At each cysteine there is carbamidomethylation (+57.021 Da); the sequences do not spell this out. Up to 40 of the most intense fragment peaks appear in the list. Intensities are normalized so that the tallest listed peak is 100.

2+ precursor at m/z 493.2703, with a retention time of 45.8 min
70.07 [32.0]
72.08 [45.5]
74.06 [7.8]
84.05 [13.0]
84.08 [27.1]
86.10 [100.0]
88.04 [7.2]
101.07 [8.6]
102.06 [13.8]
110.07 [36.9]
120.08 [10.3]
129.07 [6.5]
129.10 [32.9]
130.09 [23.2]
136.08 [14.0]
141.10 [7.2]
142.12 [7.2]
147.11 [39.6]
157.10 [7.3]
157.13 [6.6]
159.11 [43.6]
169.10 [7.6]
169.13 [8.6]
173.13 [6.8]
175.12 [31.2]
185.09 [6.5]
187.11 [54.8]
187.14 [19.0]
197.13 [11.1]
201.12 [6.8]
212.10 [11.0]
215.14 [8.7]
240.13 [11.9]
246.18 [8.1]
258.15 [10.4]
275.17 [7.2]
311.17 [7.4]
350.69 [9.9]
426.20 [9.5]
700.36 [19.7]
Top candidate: SVVPNVDQK
Chance of being right: 98%
Molecular formula: C42H72N12O15
From protein: Lipase_GDSL domain-containing protein (CELE_F36A2.9, Q8I4J6)
Residues: 17-25
Taxon: Caenorhabditis elegans
Measured neutral mass: 984.526 Da
Cleavage: one end was not made by the enzyme
Order not shown by the fragments: S1-V2, P4-D7
Peak assignments:
70.07 [32.0] [immonium P]
72.08 [45.5] [immonium V]
74.06 [7.8] [none]
84.05 [13.0] [immonium Q-NH3]
84.08 [27.1] [immonium K-NH3]
86.10 [100.0] [none]
88.04 [7.2] [immonium D]
101.07 [8.6] [immonium Q]
102.06 [13.8] [none]
110.07 [36.9] [none]
120.08 [10.3] [none]
129.07 [6.5] [none]
129.10 [32.9] [y1-H2O]
130.09 [23.2] [y1-NH3]
136.08 [14.0] [none]
141.10 [7.2] [none]
142.12 [7.2] [none]
147.11 [39.6] [y1]
157.10 [7.3] [none]
157.13 [6.6] [none]
159.11 [43.6] [a2]
169.10 [7.6] [b2-H2O]
169.13 [8.6] [none]
173.13 [6.8] [none]
175.12 [31.2] [none]
185.09 [6.5] [none]
187.11 [54.8] [b2]
187.14 [19.0] [none]
197.13 [11.1] [none]
201.12 [6.8] [none]
212.10 [11.0] [none]
215.14 [8.7] [none]
240.13 [11.9] [none]
246.18 [8.1] [none]
258.15 [10.4] [y2-NH3]
275.17 [7.2] [y2]
311.17 [7.4] [int. VPN]
350.69 [9.9] [y6++]
426.20 [9.5] [int. PNVD]
700.36 [19.7] [y6]

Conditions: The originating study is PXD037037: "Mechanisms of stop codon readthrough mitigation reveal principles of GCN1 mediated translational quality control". The study covers Caenorhabditis elegans and Homo sapiens. Proteins were proteolysed with trypsin. Which instrument and fragmentation? Q Exactive HF and HCD.